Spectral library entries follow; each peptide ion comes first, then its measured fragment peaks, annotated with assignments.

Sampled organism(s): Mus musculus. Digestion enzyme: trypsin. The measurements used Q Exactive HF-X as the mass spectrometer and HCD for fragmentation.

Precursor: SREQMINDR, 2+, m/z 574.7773
175.119;10000 (y1),
136.076;4314,
120.081;3927,
283.144;3670,
129.102;3135,
974.436;2917 (b8),
347.229;2444,
228.135;2385,
86.097;2215 (immonium L/I),
839.399;2024,
311.171;1974,
227.114;1861 (b2-NH3),
147.113;1732,
410.241;1665,
84.081;1485,
112.087;1426 (immonium R-NH3),
246.181;1390,
905.420;1180 (y7),
329.182;1176,
200.139;1152,
215.688;1037,
648.309;960 (y5),
745.368;930 (b6),
404.188;900 (y3),
776.374;802 (y6),
632.282;782 (b5),
387.162;757 (y3-NH3),
362.201;754,
992.443;733,
849.370;715,
698.890;694,
413.250;685,
1002.457;599,
677.295;570,
859.409;566 (b7),
717.368;537 (a6),
775.377;526,
311.137;468,
493.234;466,
460.210;457
Probability correct: 99%

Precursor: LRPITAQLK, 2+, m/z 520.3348
129.102;10000 (y1-H2O),
86.097;9452 (immonium L/I),
147.113;8452 (y1),
780.473;4878 (b7),
84.081;4833 (immonium K-NH3),
130.086;4744 (y1-NH3),
253.166;4300 (b2-NH3),
300.062;4278,
72.081;3896,
299.062;3885,
260.197;3376 (y2),
175.119;3246,
101.071;2820 (immonium Q),
120.081;2680,
652.415;2526 (b6),
270.192;2252 (b2),
84.045;2156 (immonium Q-NH3),
865.560;1967 (a8),
770.478;1673 (y7),
244.166;1662,
498.270;1399,
893.555;1366 (b8),
511.261;1352,
416.038;1197,
317.705;1162 (b6-H2O++),
347.168;1071,
301.060;1062,
752.477;1029 (a7),
335.225;969,
232.665;864,
345.977;862,
418.205;860,
625.374;857,
74.061;758 (immonium T),
669.442;711,
441.332;617,
746.381;586,
456.259;551,
793.471;543,
91.058;529
Probability correct: 98%